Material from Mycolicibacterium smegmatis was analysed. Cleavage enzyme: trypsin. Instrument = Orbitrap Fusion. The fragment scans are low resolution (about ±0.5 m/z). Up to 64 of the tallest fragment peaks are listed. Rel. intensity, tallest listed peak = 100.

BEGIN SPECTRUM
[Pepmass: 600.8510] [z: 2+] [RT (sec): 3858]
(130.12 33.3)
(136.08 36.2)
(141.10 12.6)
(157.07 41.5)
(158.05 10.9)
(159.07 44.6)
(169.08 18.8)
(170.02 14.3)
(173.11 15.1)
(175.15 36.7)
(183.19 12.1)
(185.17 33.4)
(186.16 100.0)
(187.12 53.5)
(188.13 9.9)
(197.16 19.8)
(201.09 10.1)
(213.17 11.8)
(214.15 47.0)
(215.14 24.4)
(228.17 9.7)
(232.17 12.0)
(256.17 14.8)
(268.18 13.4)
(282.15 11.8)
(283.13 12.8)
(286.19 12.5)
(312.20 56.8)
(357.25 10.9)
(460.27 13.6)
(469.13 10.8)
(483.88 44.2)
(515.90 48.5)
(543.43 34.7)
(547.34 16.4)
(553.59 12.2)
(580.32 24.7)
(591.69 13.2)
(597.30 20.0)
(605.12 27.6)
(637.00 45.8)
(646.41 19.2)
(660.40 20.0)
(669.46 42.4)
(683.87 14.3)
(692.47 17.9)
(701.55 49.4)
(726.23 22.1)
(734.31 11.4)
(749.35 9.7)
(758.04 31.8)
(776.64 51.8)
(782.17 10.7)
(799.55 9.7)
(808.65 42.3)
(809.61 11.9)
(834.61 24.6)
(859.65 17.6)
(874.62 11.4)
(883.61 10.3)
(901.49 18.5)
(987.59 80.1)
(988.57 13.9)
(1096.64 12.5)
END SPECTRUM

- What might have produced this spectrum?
  #1 NVGANVVSSLIK: 0.99

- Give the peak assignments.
  a2 186.16 | b2-17 197.16 | b2 214.15 | y4 460.27 | y5 547.34 | precursor-18(2+) 591.69 | y6 646.41 | y8 859.65 | y10 987.59 | y10 isotope 988.57